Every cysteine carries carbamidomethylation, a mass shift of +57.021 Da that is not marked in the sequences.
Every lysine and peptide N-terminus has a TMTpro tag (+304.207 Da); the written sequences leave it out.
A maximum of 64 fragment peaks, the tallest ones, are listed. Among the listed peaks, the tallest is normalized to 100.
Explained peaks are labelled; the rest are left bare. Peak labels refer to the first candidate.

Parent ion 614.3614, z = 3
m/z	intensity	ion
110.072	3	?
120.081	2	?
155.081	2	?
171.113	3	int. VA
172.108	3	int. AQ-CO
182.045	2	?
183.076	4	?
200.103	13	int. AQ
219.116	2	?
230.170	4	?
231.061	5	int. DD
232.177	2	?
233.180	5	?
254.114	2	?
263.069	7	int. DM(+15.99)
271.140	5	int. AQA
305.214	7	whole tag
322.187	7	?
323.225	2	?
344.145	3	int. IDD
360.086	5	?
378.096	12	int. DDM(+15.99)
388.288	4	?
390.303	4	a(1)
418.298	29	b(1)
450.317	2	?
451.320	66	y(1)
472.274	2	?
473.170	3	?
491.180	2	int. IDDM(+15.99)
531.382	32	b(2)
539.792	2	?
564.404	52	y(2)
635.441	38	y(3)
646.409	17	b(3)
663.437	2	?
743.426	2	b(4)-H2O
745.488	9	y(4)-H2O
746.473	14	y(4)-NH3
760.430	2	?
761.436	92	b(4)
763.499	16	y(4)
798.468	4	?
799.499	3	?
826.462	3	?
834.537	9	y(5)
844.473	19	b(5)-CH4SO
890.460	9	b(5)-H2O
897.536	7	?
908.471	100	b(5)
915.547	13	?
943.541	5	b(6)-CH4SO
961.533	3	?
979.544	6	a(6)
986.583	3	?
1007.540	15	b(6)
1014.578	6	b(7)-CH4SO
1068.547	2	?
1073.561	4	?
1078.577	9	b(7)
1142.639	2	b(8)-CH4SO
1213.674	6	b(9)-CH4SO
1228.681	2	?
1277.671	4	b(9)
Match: LIDDM(+15.99)VAQALK, 99%
Theoretical neutral mass: 1840.0625 Da | Precursor error: -0.1 ppm | Protein match: Isocitrate dehydrogenase [NADP] (IDH1, A0A9F2QTM8) | Position in protein: 250-260 | Measured neutral mass: 1840.062 Da

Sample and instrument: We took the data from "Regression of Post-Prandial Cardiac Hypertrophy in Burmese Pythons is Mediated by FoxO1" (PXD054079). The sample material stems from Python bivittatus. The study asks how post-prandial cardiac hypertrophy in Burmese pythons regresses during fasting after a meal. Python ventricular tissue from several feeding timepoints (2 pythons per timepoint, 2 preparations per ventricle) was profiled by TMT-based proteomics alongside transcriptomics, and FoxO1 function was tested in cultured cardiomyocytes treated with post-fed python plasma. Recorded for this sample: material: heart ventricle tissue; mixed: pooled feeding timepoints (TMT multiplex). The proteins underwent trypsin digestion. Acquired on Q Exactive HF-X. Charge deconvolution was applied to those fragments whose charge was readable.